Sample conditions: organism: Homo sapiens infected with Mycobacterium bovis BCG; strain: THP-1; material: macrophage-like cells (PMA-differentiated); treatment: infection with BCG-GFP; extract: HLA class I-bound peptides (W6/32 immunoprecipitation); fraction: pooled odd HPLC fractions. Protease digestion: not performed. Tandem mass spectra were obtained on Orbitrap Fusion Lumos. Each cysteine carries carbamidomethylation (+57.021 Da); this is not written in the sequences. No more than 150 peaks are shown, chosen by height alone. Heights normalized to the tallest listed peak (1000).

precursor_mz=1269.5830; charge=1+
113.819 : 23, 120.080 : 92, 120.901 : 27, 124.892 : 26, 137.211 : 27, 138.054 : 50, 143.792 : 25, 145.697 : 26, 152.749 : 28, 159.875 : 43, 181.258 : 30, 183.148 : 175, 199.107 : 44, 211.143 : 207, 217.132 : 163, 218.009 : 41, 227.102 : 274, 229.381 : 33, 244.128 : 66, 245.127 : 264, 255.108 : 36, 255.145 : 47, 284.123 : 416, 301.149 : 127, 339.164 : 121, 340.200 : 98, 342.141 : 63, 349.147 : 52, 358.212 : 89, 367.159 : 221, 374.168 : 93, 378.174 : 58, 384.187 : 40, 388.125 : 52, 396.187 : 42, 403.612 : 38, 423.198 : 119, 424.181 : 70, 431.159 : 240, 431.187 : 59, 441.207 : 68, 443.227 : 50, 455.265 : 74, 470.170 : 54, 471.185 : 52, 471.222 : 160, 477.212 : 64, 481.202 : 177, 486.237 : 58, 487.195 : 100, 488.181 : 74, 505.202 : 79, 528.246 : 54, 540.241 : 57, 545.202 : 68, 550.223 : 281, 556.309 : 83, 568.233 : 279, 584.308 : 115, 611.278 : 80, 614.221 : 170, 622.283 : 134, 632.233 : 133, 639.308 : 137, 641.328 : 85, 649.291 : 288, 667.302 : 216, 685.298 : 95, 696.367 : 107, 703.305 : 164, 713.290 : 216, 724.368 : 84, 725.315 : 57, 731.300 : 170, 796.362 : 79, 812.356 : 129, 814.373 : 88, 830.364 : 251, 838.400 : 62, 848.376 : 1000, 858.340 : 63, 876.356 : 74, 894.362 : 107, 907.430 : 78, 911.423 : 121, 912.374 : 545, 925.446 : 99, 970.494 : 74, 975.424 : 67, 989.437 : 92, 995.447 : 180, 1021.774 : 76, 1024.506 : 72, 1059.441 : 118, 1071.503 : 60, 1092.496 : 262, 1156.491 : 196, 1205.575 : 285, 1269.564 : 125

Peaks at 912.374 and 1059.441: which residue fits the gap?
The gap is 147.067, which matches phenylalanine (F), residue mass 147.068.

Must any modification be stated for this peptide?
Affirmative: oxidation on M7.

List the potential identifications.
IPFPEGM(ox)GGSVY 99%

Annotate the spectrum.
848.38,y9-CH4SO+
912.37,y9+
1205.58,p-CH4SO+
1092.50,y11-CH4SO+
211.14,b2+
1156.49,y11+
995.45,y10-CH4SO+
183.15,a2+
622.28,y7-CH4SO+
1059.44,y10+
584.31,b5+
894.36,y9-H2O+
989.44,b10+
120.08,immonium F
358.21,b3+
641.33,b6+
724.37,b7-CH4SO+
556.31,a5+
455.27,b4+
1024.51,b11-CH4SO+

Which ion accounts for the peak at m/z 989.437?
For m/z 989.437, the assignment is b10+: the first 10 residues (IPFPEGMGGS), charge 1+.

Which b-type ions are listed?
b2, b3, b4, b5, b6 and b10.

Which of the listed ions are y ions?
y9, y10 and y11.